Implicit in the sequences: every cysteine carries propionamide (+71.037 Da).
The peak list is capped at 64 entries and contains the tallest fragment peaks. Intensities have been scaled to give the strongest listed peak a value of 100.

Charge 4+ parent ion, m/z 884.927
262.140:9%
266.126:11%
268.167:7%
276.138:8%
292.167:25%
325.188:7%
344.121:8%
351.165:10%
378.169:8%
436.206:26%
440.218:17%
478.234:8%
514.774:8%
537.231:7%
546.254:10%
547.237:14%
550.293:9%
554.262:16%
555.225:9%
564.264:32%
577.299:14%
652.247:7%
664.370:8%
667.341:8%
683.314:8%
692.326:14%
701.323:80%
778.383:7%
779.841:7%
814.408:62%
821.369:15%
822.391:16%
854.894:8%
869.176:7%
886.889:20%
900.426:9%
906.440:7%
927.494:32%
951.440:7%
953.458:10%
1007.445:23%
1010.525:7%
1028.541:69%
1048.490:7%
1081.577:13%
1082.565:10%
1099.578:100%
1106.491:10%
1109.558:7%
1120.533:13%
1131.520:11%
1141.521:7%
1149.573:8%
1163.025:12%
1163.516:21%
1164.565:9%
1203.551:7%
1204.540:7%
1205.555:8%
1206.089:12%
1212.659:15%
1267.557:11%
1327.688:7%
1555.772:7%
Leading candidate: VDYKADEWLM(+15.99)KNM(+15.99)DPLNDNIATLLHQSSDK
Probability: 99%
Also possible: none close
Formula: C152H238N40O53S2 | Bonds covered: 18 of 29 | Source protein: Myosin-9 (MYH9, P35579) | Residues: 577-606 | Residues whose order the peaks leave open: V1-Y3, K4-A5, K11-L16, D18-N19, D29-K30
Peak labels: {"y2": 262.140, "y4": 436.206, "y5": 564.264, "y6": 701.323, "y6²⁺": 351.165, "y7": 814.408, "y8": 927.494, "y9": 1028.541, "y9²⁺": 514.774, "y10": 1099.578, "y10²⁺": 550.293, "y11": 1212.659, "y14": 1555.772, "y14²⁺": 778.383, "b3": 378.169, "b5": 577.299, "b6": 692.326, "b7": 821.369, "b8": 1007.445, "b9": 1120.533, "b10": 1267.557, "b17²⁺": 1048.490, "b19²⁺": 1163.025, "y5-H2O": 546.254, "y5-NH3": 547.237, "y6-H2O": 683.314, "y9-H2O": 1010.525, "y10-H2O": 1081.577, "internal HQ": 266.126, "internal M(+15.99)K": 276.138, "internal YK": 292.167, "internal PLN": 325.188, "internal NDN": 344.121, "internal DPLN": 440.218, "internal DYKA": 478.234, "internal PLNDN": 554.262, "internal PLNDNI": 667.341}

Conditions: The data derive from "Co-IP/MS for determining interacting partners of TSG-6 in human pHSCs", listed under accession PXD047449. Taxon: Homo sapiens. Recorded for this sample: material: primary hepatic stellate cells; treatment: recombinant His-tagged TSG-6; time: 2 h; extract: anti-His tag co-immunoprecipitation. Proteolysis was carried out with trypsin. Mass spectrometer: Orbitrap Fusion. Fragmentation method: HCD.